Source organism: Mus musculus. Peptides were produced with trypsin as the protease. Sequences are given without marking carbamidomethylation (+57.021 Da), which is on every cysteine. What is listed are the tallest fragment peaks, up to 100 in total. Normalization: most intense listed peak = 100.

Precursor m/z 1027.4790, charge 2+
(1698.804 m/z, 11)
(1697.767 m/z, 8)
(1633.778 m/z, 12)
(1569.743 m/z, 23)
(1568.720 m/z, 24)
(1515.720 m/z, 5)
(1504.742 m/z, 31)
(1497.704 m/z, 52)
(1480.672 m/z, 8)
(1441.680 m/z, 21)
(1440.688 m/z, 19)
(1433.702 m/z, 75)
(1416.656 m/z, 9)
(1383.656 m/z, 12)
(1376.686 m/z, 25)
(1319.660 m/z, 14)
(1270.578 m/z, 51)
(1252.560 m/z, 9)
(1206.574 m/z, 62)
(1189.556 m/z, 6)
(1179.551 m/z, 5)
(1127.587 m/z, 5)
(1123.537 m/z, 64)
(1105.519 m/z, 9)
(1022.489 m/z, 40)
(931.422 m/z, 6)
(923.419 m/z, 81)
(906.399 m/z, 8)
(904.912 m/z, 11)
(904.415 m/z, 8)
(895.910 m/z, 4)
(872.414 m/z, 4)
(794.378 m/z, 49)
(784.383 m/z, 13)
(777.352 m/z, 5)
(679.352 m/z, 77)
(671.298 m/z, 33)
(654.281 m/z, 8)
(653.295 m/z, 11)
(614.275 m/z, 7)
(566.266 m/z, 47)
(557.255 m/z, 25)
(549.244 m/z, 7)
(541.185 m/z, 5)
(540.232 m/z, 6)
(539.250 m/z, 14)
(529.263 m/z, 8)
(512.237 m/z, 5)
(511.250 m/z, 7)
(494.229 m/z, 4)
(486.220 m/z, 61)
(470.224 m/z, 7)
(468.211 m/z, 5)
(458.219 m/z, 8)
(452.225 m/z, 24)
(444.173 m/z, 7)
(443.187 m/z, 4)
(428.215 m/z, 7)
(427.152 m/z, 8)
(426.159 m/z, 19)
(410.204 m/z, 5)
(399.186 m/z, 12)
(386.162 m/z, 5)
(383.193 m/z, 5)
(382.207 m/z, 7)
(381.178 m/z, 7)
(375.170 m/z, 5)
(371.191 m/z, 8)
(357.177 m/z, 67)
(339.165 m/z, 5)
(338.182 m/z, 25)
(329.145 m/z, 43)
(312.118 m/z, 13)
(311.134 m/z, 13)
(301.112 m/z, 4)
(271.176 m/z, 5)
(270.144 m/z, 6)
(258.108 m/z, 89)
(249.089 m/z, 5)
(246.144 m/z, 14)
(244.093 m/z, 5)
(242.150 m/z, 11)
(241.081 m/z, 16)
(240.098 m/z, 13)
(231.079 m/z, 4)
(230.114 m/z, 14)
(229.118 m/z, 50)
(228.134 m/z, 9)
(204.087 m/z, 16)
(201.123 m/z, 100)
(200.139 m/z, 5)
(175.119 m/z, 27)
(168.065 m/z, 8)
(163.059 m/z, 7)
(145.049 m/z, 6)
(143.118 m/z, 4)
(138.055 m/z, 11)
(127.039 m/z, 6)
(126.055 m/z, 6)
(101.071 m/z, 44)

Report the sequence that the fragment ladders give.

Precursor: m/z 1027.4790; charge: 2+; neutral mass: 2052.943 Da.

y ladder, read from the C-terminal end, beginning with water plus a proton (19.018):
y1 175.119: +156.101 = R
y2 338.182: +163.063 = Y
y3 452.225: +114.043 = N
y4 566.266: +114.041 = N
y5 679.352: +113.086 = L/I
y6 794.378: +115.026 = D
y7 923.419: +129.041 = E
y8 1022.489: +99.070 = V
y9 1123.537: +101.048 = T
y10 1270.578: +147.041 = M(+15.99)
y11 1383.656: +113.078 = L/I
y12 1440.688: +57.032 = G
y13 1497.704: +57.016 = G
y15 1697.767: +200.063 = possibly A + E (order not shown)
From the final y ion to the full peptide (MH+): 356.18 = an open gap

Start at 1.007 (a proton) and follow the b series from the N-terminus:
b2 229.118: +228.111 = possibly D + L/I, or E + V, or M + P (order not shown)
b3 357.177: +128.059 = Q
b4 486.220: +129.043 = E
b5 557.255: +71.035 = A
b6 614.275: +57.020 = G
b7 671.298: +57.023 = G
b8 784.383: +113.085 = L/I
b9 931.422: +147.039 = M(+15.99)

Putting the steps together: [gap 228.111]QEAGGLM[+15.9949]TVEDLNNYR. This is not a full sequence. Any L could be I.

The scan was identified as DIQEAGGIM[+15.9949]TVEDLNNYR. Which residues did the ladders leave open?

228.111 Da is DI, whose residues add up to 228.111.
Total: 2052.942 Da calculated, 2052.943 Da from the precursor.

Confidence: confident, 99%
Peak identities: y1 (175.119); y2 (338.182); y3 (452.225); y4 (566.266); y5 (679.352); y6 (794.378); y7 (923.419); y8 (1022.489); y9 (1123.537); y10 (1270.578); y11 (1383.656); y12 (1440.688); y13 (1497.704); y15 (1697.767); b2 (229.118); b3 (357.177); b4 (486.220); b5 (557.255); b6 (614.275); b7 (671.298); b8 (784.383); b9 (931.422); y4-17 (549.244); y6-17 (777.352); y7-17 (906.399); y9-18 (1105.519); y10-64 (1206.574); y10-18 (1252.560); y11-64 (1319.660); y12-64 (1376.686); y13-64 (1433.702); y13-17 (1480.672); y14-64 (1504.742); y15-64 (1633.778); y16-18^2 (904.415); y16-17^2 (904.912); b3-18 (339.165); b4-18 (468.211); b5-18 (539.250); b5-17 (540.232); b7-18 (653.295); a2 (201.123); a5 (529.263); internal-LN-28 (200.139); internal-LN (228.134); internal-QE-28 (230.114); internal-M[+15.9949]T-18 (231.079); internal-QE-18 (240.098); internal-IQ (242.150); internal-M[+15.9949]T (249.089); internal-QE (258.108); internal-QEA-18 (311.134); internal-QEA (329.145); internal-IQE (371.191); internal-GGIM[+15.9949] (375.170); imm. Q (101.071); y12 13C (1441.680)